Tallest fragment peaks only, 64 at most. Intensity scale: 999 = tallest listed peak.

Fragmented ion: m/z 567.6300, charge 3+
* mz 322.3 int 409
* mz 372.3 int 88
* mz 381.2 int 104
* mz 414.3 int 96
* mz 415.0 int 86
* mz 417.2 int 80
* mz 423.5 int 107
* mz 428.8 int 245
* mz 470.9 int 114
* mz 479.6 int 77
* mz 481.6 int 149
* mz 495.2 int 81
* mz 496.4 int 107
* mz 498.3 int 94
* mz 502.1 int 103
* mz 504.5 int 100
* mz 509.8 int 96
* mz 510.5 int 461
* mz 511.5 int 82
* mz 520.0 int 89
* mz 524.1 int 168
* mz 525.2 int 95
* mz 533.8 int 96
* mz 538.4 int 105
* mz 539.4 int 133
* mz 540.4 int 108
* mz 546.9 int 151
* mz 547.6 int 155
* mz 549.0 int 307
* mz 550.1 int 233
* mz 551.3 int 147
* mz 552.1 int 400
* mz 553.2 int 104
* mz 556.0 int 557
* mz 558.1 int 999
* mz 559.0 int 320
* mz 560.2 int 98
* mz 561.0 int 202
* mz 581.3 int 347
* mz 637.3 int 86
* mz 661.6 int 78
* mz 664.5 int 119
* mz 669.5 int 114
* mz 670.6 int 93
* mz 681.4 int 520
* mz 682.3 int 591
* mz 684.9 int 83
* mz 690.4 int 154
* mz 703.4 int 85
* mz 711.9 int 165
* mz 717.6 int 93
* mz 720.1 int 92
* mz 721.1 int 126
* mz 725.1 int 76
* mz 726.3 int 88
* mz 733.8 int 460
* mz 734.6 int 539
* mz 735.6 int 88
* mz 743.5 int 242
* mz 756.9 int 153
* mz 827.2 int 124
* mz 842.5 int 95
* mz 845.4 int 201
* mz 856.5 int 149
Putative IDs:
1. IFRPTQIYTGSDFR [99%]
PTMs: none | Chemical formula: C78H117N21O22 | Theoretical neutral mass: 1699.8682 Da | Intensity explained: 29% | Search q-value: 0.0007 | Precursor neutral mass: 1699.868 Da | Stretches of unproven order: I1-F2, P4-Q6, G10-D12, F13-R14
Annotation: 322.3 -> y2, 581.3 -> y5, 682.3 -> y6, 845.4 -> y7, 423.5 -> y7(2+), 479.6 -> y8(2+), 721.1 -> y12(2+), 417.2 -> b3, 743.5 -> b6, 372.3 -> b6(2+), 856.5 -> b7, 428.8 -> b7(2+), 510.5 -> b8(2+), 561.0 -> b9(2+), 690.4 -> b12(2+)

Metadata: The study's record names Bathymodiolus thermophilus and Bathymodiolus azoricus. Recorded for this sample: material: gill tissue. Digest: trypsin. Fragment masses are of low resolution, good to about 0.5 m/z.